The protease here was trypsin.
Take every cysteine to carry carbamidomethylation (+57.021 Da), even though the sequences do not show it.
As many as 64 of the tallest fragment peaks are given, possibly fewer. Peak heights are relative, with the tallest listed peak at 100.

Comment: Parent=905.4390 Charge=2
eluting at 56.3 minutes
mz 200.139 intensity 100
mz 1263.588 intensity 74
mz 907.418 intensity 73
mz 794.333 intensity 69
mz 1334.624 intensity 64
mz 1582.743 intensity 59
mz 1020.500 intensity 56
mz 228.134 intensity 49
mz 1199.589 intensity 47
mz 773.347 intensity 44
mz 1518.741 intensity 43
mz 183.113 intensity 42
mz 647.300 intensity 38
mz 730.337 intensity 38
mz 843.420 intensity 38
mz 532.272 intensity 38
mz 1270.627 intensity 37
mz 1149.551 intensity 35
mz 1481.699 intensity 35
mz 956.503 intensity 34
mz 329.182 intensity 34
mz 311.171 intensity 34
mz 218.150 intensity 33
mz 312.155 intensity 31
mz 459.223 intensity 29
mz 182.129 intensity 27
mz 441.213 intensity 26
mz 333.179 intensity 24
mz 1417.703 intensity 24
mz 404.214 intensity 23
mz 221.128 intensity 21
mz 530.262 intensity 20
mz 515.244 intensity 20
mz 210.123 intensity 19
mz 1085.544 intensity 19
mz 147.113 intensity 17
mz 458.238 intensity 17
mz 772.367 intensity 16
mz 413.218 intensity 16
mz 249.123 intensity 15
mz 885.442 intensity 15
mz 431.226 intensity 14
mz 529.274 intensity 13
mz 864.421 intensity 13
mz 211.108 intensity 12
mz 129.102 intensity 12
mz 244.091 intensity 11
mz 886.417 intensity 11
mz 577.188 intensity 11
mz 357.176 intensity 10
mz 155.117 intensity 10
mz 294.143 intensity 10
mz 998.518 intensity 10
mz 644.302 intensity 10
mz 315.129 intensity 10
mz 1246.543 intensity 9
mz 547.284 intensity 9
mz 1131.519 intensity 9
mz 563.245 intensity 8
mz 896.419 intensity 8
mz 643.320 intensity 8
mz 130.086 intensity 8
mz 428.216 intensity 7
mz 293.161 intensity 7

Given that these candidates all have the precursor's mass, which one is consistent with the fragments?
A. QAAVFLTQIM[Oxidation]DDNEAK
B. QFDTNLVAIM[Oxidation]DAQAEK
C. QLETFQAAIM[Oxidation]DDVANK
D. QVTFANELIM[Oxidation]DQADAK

Which one? D, QVTFANELIM[Oxidation]DQADAK.

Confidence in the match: near certain
Labelled peaks: 129.102 [y1-H2O] | 130.086 [y1-NH3] | 147.113 [y1] | 200.139 [a2] | 210.123 [b2-H2O] | 211.108 [b2-NH3] | 218.150 [y2] | 221.128 [int(TF-CO)] | 228.134 [b2] | 244.091 [int(NE)] | 249.123 [int(TF)] | 311.171 [b3-H2O] | 312.155 [b3-NH3] | 315.129 [int(ANE)] | 329.182 [b3] | 333.179 [y3] | 357.176 [int(NEL)] | 404.214 [y4] | 428.216 [int(ANEL)] | 458.238 [b4-H2O] | 459.223 [b4-NH3] | 515.244 [y5-NH3] | 529.274 [b5-H2O] | 530.262 [b5-NH3] | 532.272 [y5] | 547.284 [b5] | 643.320 [b6-H2O] | 644.302 [b6-NH3] | 647.300 [y6] | 730.337 [y7-CH4SO] | 772.367 [b7-H2O] | 773.347 [b7-NH3] | 794.333 [y7] | 843.420 [y8-CH4SO] | 885.442 [b8-H2O] | 907.418 [y8] | 956.503 [y9-CH4SO] | 1020.500 [y9] | 1085.544 [y10-CH4SO] | 1149.551 [y10] | 1199.589 [y11-CH4SO] | 1263.588 [y11] | 1270.627 [y12-CH4SO] | 1334.624 [y12] | 1417.703 [y13-CH4SO] | 1481.699 [y13] | 1518.741 [y14-CH4SO] | 1582.743 [y14]